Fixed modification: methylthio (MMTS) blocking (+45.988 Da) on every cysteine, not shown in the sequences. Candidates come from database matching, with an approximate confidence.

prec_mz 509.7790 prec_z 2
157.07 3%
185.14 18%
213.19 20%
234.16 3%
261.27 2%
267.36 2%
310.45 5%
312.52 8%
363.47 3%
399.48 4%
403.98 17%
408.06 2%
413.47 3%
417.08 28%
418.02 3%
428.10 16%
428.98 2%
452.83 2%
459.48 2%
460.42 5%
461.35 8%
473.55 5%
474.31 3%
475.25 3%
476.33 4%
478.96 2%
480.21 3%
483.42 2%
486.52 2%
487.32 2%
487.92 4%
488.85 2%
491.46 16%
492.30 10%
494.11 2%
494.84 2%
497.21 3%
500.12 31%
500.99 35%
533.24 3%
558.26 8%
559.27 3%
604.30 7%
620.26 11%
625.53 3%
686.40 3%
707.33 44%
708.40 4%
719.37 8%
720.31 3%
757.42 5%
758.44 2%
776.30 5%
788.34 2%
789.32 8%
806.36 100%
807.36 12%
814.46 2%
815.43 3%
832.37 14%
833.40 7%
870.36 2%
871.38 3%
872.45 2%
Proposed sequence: VIVSSNQGSK 99%
PTMs: none; Calculated monoisotopic mass: 1017.5455 Da; Precursor error: -2.0 ppm; Explained intensity: 51%; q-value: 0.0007; Taxon: Bemisia tabaci
Ions assigned: 234.16 -> y2, 533.24 -> y5, 620.26 -> y6, 707.33 -> y7, 806.36 -> y8, 403.98 -> y8^2, 213.19 -> b2, 872.45 -> b9, 789.32 -> y8-NH3, 185.14 -> a2, 757.42 -> a8, 500.99 -> precursor-H2O^2, 708.40 -> y7 iso1, 807.36 -> y8 iso1

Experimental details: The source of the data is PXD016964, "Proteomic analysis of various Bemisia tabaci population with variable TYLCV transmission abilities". Species sampled: Bemisia tabaci. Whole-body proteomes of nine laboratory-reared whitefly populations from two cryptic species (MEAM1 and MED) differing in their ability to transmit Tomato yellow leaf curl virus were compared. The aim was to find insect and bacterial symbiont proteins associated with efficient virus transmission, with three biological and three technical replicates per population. Digestion of the proteins employed trypsin. Instrument for these spectra: LTQ Orbitrap Velos. Fragments were measured at unit resolution, so match them within 0.5 m/z.